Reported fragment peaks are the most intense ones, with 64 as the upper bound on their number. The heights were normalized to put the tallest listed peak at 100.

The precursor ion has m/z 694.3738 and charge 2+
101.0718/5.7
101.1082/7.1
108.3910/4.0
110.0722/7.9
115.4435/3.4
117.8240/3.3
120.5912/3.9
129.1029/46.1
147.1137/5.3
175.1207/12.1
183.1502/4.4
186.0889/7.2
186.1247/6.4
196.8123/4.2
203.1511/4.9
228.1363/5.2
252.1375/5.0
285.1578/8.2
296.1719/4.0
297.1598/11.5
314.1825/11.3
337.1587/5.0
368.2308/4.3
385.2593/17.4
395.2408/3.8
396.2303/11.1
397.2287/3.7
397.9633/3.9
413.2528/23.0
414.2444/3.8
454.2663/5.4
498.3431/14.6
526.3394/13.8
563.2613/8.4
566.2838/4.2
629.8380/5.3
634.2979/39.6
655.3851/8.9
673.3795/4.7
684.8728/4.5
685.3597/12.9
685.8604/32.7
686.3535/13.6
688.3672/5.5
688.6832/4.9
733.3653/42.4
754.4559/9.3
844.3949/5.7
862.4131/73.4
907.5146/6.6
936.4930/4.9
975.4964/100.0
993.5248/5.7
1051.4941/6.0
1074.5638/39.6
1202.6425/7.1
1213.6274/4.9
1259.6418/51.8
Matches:
* KGQVLEVAD[Dehydrated]GYAR 85%
Elemental formula: C61H98N18O19
Share of listed intensity explained: 76%
Bonds covered: 9 of 12
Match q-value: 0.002
Source protein: Large ribosomal subunit protein bL9 (rplI, A0A8S0Y1P9)
Taxon: Acididesulfobacillus acetoxydans
Labelled peaks: y9 975.50; y8 862.41; y12 1259.64; y7 733.37; y6 634.30; y10 1074.56; prec-NH3++ 685.86; b4 413.25; a4 385.26; a5 498.34; b5 526.34; prec-H2O++ 685.36; y1 175.12; b3-NH3 297.16; b3 314.18; b4-NH3 396.23; b7 754.46; b6 655.39; y5 563.26; internal GQV 285.16; internal GQ 186.09; a1 101.11; b2 186.12; imm. Q 101.07; y8-H2O 844.39; internal QV 228.14; b12 1213.63; b3-H2O 296.17; b4-H2O 395.24

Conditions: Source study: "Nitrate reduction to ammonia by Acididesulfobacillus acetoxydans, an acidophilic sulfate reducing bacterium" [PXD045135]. Sample organism: Acididesulfobacillus acetoxydans. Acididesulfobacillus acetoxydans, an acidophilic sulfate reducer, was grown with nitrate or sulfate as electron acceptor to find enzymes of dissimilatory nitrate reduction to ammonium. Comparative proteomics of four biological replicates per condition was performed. Recorded for this sample: strain: DSM 29876; material: cells; medium: anoxic basal medium with glycerol and yeast extract; time: mid-exponential phase; treatment: sulfate as electron acceptor (20 mM sulfate). The protease here was trypsin. Instrument: Orbitrap Exploris 480 (fragmentation by HCD).